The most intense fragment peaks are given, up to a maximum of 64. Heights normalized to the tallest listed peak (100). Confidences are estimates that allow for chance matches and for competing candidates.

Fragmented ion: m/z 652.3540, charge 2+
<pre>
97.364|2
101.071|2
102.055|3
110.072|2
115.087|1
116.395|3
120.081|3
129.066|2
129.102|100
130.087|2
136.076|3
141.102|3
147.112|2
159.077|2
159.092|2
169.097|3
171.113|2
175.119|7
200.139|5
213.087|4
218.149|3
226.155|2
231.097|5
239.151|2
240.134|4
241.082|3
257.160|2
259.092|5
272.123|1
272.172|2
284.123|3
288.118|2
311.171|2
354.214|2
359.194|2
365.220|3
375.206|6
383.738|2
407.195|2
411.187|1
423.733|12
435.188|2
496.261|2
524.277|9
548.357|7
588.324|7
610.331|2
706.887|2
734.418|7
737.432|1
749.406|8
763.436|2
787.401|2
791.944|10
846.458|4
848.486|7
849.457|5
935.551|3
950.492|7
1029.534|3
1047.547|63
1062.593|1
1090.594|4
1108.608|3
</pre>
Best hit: GAKPTDADFLLR, 0.99
Chemical formula: C58H94N16O18; Precursor error: +0.2 ppm; Species: Paracoccus denitrificans; Precursor neutral mass: 1302.693 Da
What each peak is:
<pre>
97.364|2 n/a
101.071|2 a(2)
102.055|3 n/a
110.072|2 n/a
115.087|1 n/a
116.395|3 n/a
120.081|3 immonium F
129.066|2 b(2)
129.102|100 n/a
130.087|2 n/a
136.076|3 n/a
141.102|3 n/a
147.112|2 n/a
159.077|2 n/a
159.092|2 n/a
169.097|3 n/a
171.113|2 n/a
175.119|7 y(1)
200.139|5 n/a
213.087|4 n/a
218.149|3 n/a
226.155|2 n/a
231.097|5 n/a
239.151|2 b(3)-H2O
240.134|4 b(3)-NH3
241.082|3 n/a
257.160|2 b(3)
259.092|5 n/a
272.123|1 n/a
272.172|2 n/a
284.123|3 n/a
288.118|2 internal-TDA
311.171|2 n/a
354.214|2 b(4)
359.194|2 n/a
365.220|3 n/a
375.206|6 n/a
383.738|2 n/a
407.195|2 n/a
411.187|1 n/a
423.733|12 n/a
435.188|2 n/a
496.261|2 n/a
524.277|9 y(9)++
548.357|7 y(4)
588.324|7 y(10)++
610.331|2 n/a
706.887|2 n/a
734.418|7 y(6)
737.432|1 n/a
749.406|8 n/a
763.436|2 n/a
787.401|2 n/a
791.944|10 n/a
846.458|4 n/a
848.486|7 n/a
849.457|5 n/a
935.551|3 n/a
950.492|7 y(8)
1029.534|3 y(9)-H2O
1047.547|63 y(9)
1062.593|1 n/a
1090.594|4 n/a
1108.608|3 n/a
</pre>

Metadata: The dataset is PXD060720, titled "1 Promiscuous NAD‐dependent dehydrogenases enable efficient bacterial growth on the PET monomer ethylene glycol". Organism: Paracoccus denitrificans SD1. The proteins underwent trypsin digestion. How were the spectra acquired? On Orbitrap Exploris 480, using HCD.